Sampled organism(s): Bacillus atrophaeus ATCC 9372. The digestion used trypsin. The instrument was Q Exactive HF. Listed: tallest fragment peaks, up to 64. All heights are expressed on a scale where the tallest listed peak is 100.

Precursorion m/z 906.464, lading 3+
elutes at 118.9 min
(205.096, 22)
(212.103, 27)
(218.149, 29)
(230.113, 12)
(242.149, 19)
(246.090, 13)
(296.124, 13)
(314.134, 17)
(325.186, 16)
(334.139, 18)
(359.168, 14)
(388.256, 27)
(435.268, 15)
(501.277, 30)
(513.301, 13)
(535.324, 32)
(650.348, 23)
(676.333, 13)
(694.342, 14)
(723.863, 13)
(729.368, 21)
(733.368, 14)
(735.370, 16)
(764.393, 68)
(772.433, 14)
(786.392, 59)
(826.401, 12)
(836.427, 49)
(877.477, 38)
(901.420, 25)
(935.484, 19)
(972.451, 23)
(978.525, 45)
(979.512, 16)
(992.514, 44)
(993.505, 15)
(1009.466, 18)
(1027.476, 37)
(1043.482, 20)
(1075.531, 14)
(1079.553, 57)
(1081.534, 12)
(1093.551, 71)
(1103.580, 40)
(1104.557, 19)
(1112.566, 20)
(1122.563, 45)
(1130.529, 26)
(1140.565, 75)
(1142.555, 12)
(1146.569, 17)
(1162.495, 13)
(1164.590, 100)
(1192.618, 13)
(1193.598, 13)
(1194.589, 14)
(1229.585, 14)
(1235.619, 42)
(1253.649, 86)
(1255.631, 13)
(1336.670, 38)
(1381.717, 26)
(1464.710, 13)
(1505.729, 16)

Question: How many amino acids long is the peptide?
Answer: The peptide is 26 residues long.

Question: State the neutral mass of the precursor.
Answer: 2716.370 Da [(m/z − 1.00728) × 3].

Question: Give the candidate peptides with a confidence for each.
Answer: GFEIIEHGGSLIQTAADTINDFGIAK
How sure: 0.99
Alternatives: n/a

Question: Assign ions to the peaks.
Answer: 205.096 [b2], 212.103 [internal QT-H2O], 218.149 [y2], 230.113 [internal QT], 242.149 [internal IQ], 334.139 [b3], 388.256 [y4], 535.324 [y5], 650.348 [y6], 723.863 [y14-H2O^2], 733.368 [b14-NH3^2], 764.393 [y7], 826.401 [b7], 877.477 [y8], 978.525 [y9], 1009.466 [b10-H2O], 1027.476 [b10], 1075.531 [y10-H2O], 1079.553 [y21^2], 1093.551 [y10], 1112.566 [a11], 1122.563 [b11-H2O], 1140.565 [b11], 1146.569 [y11-H2O], 1164.590 [y11], 1192.618 [y23^2], 1235.619 [y12], 1253.649 [b12], 1336.670 [y13], 1381.717 [b13], 1464.710 [y14]

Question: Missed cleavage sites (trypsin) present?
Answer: No.

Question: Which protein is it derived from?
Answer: Aminopeptidase (BATR1942_10545, A0ABM5LYU6), residues 64 to 89.

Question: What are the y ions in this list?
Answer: y2, y4, y5, y6, y7, y8, y9, y10, y11, y12, y13, y14, y21 and y23.

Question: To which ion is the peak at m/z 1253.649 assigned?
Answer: Identity of m/z 1253.649: b12 - the first 12 residues (GFEIIEHGGSLI), charge 1+.